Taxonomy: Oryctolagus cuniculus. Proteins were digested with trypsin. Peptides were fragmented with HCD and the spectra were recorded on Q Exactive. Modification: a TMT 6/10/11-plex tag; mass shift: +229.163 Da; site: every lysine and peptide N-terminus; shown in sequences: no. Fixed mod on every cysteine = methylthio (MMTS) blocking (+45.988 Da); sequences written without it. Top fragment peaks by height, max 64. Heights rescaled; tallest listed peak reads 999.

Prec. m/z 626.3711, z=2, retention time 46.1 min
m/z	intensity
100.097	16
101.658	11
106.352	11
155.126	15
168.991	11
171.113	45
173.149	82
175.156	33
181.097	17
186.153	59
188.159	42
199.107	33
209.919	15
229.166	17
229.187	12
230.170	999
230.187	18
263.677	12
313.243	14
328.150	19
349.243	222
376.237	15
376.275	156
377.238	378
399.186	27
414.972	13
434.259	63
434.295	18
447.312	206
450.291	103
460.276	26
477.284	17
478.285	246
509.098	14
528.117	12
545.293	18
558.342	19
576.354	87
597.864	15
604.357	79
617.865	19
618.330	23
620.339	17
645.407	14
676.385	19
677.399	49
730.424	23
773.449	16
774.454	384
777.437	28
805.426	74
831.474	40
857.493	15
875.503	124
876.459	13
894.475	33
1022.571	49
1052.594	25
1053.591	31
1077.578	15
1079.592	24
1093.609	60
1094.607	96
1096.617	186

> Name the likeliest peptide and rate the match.
FTPTEAK
Assignment confidence: 99%

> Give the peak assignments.
int. TP-CO at 171.113 | int. TP-H2O at 181.097 | int. TP at 199.107 | cleaved tag at 230.170 | int. PTE at 328.150 | a1 at 349.243 | y1 at 376.275 | b1 at 377.238 | int. PTEA at 399.186 | y2 at 447.312 | a2 at 450.291 | b2-H2O at 460.276 | b2 at 478.285 | y3-H2O at 558.342 | y3 at 576.354 | b4 at 676.385 | y4 at 677.399 | y5 at 774.454 | a5 at 777.437 | b5 at 805.426 | y6-H2O at 857.493 | y6 at 875.503 | b6 at 876.459

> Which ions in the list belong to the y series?
y1, y2, y3, y4, y5 and y6.